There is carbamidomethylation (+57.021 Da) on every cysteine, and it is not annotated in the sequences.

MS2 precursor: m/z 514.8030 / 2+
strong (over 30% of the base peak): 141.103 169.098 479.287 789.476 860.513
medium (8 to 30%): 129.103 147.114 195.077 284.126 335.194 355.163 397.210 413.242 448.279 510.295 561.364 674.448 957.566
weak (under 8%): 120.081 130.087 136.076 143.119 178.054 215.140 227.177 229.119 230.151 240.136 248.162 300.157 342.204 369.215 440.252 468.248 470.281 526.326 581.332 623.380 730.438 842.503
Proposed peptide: APADILISTK
Match confidence: confident
Monoisotopic mass: 1027.5914 Da; Precursor mass error: +0.1 ppm; Matched intensity: 92%; Bonds covered: 9 of 9; From protein: DNA-directed RNA polymerase subunit beta (rpoB, Q1Q128); Position in protein: 549-558; Organism: Kuenenia stuttgartiensis; Neutral mass: 1027.591 Da
Peak annotations: 479.287 y9^2+, 860.513 y8, 789.476 y7, 141.103 a2, 169.098 b2, 335.194 y3, 561.364 y5, 674.448 y6, 284.126 int(PAD), 448.279 y4, 957.566 y9, 510.295 int(PADIL), 129.103 y1-18, 147.114 y1, 397.210 int(PADI), 355.163 b4, 413.242 int(ADIL), 248.162 y2, 300.157 int(ADI), 342.204 int(DIL), 240.136 b3, 130.087 y1-17, 623.380 int(PADILI), 842.503 y8-18, 440.252 a5, 468.248 b5, 470.281 y9-18^2+, 581.332 b6, 227.177 int(IL), 230.151 y2-18, 229.119 int(DI)

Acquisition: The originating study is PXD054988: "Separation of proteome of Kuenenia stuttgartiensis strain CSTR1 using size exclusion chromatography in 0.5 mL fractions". Taxon: Candidatus Kuenenia stuttgartensis. Recorded for this sample: run type: fraction series; strain: CSTR1; material: cell extract; extract: size exclusion fraction F4 (0.5 mL); fraction: F4. The proteins had been digested by trypsin. Recorded with HCD fragmentation (instrument: Orbitrap Fusion).